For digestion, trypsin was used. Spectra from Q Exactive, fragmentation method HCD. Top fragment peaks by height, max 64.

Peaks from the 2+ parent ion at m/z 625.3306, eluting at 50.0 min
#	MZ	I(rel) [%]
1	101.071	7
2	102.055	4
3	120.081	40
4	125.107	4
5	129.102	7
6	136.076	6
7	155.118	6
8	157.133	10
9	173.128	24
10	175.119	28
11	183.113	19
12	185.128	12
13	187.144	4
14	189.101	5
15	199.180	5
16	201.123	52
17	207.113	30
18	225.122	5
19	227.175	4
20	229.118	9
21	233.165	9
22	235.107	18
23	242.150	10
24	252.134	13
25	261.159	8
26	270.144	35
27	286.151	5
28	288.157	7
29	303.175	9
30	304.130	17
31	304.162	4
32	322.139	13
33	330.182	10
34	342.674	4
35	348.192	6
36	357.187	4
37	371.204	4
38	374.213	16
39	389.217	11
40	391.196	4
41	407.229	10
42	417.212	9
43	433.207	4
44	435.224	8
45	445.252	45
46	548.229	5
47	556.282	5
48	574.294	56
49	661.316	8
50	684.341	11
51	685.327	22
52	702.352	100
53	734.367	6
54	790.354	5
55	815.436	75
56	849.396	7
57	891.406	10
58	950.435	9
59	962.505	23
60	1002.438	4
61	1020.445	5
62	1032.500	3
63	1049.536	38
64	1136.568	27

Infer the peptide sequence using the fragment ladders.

A precursor at m/z 625.3306 with charge 2+ means a neutral mass of 1248.647 Da.

y ladder (C-terminus first), start = water + proton (19.018):
y1 175.119: +156.101 = R
y2 303.175: +128.056 = Q
y3 374.213: +71.038 = A
y4 445.252: +71.039 = A
y5 574.294: +129.042 = E
y6 702.352: +128.058 = Q
y7 815.436: +113.084 = L/I
y8 962.505: +147.069 = F
y9 1049.536: +87.031 = S
y10 1136.568: +87.032 = S
Going from the last y ion to the whole peptide (MH+): 113.09 = L/I

We read the b series from the N-terminus, starting from a proton (1.007):
b2 201.123: +200.116 = a gap, perhaps L/I + S, or T + V
b3 288.157: +87.034 = S
b4 435.224: +147.067 = F

LSSFLQEAAQR matches; calculated mass 1248.646 Da. These steps cannot tell L from I.

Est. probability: 99%
Annotated peaks:
y(1): 175.12
y(2): 303.18
y(3): 374.21
y(4): 445.25
y(5): 574.29
y(6): 702.35
y(7): 815.44
y(8): 962.51
y(9): 1049.54
y(10): 1136.57
b(2): 201.12
b(3): 288.16
b(4): 435.22
y(2)-NH3: 286.15
y(3)-NH3: 357.19
y(5)-H2O: 556.28
y(6)-H2O: 684.34
y(6)-NH3: 685.33
y(6)-H2O++: 342.67
y(9)-NH3: 1032.50
b(2)-H2O: 183.11
b(3)-H2O: 270.14
b(4)-H2O: 417.21
a(2): 173.13
a(4): 407.23
internal-SF-CO: 207.11
internal-FL-CO: 233.17
internal-SF: 235.11
internal-LQ: 242.15
internal-FL: 261.16
internal-SSF-H2O: 304.13
internal-SSF: 322.14
internal-SFL-H2O: 330.18
internal-SFL: 348.19
internal-FLQ: 389.22
imm(Q): 101.07
imm(E): 102.06
imm(F): 120.08